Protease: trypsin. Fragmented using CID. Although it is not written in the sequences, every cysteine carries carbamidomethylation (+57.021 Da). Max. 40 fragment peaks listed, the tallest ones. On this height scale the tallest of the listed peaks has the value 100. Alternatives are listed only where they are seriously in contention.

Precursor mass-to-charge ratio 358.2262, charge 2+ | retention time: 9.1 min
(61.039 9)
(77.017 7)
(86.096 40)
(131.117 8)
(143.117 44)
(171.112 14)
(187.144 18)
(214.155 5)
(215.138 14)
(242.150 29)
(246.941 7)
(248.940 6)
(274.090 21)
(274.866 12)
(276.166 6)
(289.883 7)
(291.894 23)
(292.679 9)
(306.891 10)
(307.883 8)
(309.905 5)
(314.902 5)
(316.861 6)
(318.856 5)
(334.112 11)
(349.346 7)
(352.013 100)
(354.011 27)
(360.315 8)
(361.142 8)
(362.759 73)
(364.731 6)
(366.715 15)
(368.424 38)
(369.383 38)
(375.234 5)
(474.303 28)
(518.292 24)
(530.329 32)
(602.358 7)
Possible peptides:
1. LGAVTVR	0.90
Modifications: none | Formula: C31H58N10O9 | Error: -1.4 ppm | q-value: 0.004
Matched peaks:
y3	375.234
y4	474.303
y6	602.358
b2	171.112
b3	242.150
y6-H2O(2+)	292.679
a2	143.117
a3	214.155
Imm-L/I	86.096